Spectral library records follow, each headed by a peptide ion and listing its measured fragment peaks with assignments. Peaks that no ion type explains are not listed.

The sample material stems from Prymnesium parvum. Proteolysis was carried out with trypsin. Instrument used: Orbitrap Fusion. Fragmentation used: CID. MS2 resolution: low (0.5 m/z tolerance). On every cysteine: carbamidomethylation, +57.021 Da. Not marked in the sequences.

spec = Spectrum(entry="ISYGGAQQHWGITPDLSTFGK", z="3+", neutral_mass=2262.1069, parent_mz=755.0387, moz=[346.22, 432.71, 483.30, 593.29, 649.82, 652.41, 661.40, 677.33, 688.43, 691.34, 700.38, 729.83, 793.88, 857.93, 864.43, 865.44, 893.47, 922.12, 942.45, 950.54, 965.55, 966.48, 1032.04, 1066.52, 1075.55, 1078.60, 1135.59], rel=[75, 162, 120, 55, 127, 82, 52, 51, 846, 140, 260, 64, 49, 61, 661, 134, 80, 358, 64, 582, 345, 72, 999, 61, 433, 56, 102], label=["b3-18", "y8(2+)", "y9(2+)", "b11(2+)", "b12(2+)", "y6", "y12(2+)", "b7", "y19(3+)", "b13-18(2+)", "b13(2+)", "y13(2+)", "y14(2+)", "y15(2+)", "y8", "y8 iso1", "y16(2+)", "y17(2+)", "b9", "y18(2+)", "y9", "y9 iso1", "y19(2+)", "y20-18(2+)", "y20(2+)", "y10", "y11"])
Confidence: high, 99%

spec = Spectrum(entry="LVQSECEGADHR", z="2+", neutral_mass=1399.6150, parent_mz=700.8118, moz=[312.20, 341.10, 427.19, 498.30, 540.19, 555.27, 594.76, 644.22, 691.84, 844.26, 1060.49, 1188.57, 1226.39], rel=[999, 374, 275, 204, 184, 820, 701, 315, 910, 586, 923, 166, 210], label=["y2", "b3", "y3", "y4", "b5-17", "y5", "y10(2+)", "y11(2+)", "precursor-18(2+)", "y7", "y9", "y10", "b11"])
Confidence: high, 99%

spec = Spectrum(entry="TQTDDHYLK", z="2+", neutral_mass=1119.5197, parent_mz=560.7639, moz=[212.07, 230.12, 260.17, 331.21, 423.34, 428.13, 501.24, 543.17, 551.79, 675.40, 698.38, 790.43, 791.34, 861.31, 891.46, 892.46, 974.41, 975.39], rel=[48, 351, 58, 65, 65, 38, 49, 421, 641, 47, 53, 157, 44, 51, 999, 420, 160, 90], label=["b2-18", "b2", "y2", "b3", "y3", "b4-18", "y8-18(2+)", "b5-18", "precursor-18(2+)", "y5", "b6", "y6", "y6 iso1", "b7", "y7", "y7 iso1", "b8", "b8 iso1"])
Confidence: high, 99%